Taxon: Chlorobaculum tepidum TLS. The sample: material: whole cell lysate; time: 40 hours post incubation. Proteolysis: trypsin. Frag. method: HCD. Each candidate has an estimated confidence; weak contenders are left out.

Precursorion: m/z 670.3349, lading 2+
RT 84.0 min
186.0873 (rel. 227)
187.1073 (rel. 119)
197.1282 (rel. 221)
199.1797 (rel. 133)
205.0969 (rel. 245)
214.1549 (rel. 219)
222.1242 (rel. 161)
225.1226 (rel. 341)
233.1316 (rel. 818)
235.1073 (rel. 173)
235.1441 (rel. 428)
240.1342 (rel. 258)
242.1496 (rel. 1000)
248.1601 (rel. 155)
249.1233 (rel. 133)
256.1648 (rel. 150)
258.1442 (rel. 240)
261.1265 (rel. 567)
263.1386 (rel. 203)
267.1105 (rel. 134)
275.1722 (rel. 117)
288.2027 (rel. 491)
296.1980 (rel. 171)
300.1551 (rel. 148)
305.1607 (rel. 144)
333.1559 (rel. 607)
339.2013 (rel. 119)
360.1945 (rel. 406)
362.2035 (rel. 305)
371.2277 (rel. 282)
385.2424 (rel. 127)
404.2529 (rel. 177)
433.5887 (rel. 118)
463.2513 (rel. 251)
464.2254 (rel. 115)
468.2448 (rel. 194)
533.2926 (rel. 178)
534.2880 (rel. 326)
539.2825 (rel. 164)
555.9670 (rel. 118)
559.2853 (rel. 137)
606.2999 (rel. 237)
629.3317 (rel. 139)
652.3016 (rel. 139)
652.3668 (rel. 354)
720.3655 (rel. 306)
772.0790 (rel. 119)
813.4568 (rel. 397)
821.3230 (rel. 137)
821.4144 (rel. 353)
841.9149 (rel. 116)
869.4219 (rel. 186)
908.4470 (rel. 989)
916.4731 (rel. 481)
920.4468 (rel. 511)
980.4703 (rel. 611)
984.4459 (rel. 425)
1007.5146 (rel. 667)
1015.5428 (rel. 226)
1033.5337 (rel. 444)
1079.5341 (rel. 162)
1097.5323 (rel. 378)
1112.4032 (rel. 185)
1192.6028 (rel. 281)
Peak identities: 205.0969 b(2), 258.1442 y(2)-NH3, 275.1722 y(2), 305.1607 a(3), 333.1559 b(3), 362.2035 y(3), 463.2513 y(4), 534.2880 y(5), 559.2853 y(10)-H2O++, 720.3655 y(6), 821.4144 y(7), 908.4470 y(8), 1007.5146 y(9), 1192.6028 y(11)
Hits: {"FGQVSTWATSQK": "secure"}
Molecular formula: C60H90N16O19
Precursor error: -1.2 ppm
Cleavages seen: 10 of 11
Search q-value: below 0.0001
From protein: PIN domain protein (CT2254, Q8KAB2)
Protein's organism: Chlorobaculum tepidum